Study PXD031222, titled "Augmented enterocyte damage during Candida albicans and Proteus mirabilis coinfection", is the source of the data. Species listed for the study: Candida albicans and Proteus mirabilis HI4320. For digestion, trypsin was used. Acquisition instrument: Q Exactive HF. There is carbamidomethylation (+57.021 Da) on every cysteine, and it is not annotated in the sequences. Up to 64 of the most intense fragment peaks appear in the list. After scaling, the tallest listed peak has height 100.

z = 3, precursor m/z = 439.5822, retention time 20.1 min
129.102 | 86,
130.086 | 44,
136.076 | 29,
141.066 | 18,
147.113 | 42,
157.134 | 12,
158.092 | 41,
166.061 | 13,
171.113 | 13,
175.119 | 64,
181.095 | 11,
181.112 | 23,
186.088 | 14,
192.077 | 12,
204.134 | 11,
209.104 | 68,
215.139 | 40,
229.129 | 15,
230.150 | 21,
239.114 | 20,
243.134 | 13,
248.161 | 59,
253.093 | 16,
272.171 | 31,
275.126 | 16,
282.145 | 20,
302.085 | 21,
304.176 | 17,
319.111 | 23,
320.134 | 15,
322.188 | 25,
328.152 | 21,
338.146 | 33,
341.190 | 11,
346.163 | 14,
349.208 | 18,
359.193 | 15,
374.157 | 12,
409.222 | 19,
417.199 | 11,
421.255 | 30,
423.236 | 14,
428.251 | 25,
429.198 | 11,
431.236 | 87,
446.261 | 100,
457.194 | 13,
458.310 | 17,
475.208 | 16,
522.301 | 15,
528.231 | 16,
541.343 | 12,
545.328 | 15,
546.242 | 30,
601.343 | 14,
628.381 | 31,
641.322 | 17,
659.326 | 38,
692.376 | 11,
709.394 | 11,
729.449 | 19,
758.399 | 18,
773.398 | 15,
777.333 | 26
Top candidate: IEAHHAIVPTTK [firm, 99%]
Mods: none; Molecular formula: C59H97N17O17; Cleavages seen: 8 of 11; Protein: DNA topoisomerase (traE, B1VJ64); Position in protein: 374-385; Precursor neutral mass: 1315.725 Da; Stretches of unproven order: I1-E2, A3-H5
Peak labels: y1+ (147.113); y2+ (248.161); y3+ (349.208); y4+ (446.261); y5+ (545.328); y7+ (729.449); b2+ (243.134); b6+ (659.326); y1-H2O+ (129.102); y1-NH3+ (130.086); y2-H2O+ (230.150); y4-H2O+ (428.251); b6-H2O+ (641.322); a2+ (215.139); EAH-H2O internal (320.134); HAI internal (322.188); EAH internal (338.146); AHH internal (346.163); AHHA internal (417.199); HAIV internal (421.255); EAHH internal (475.208)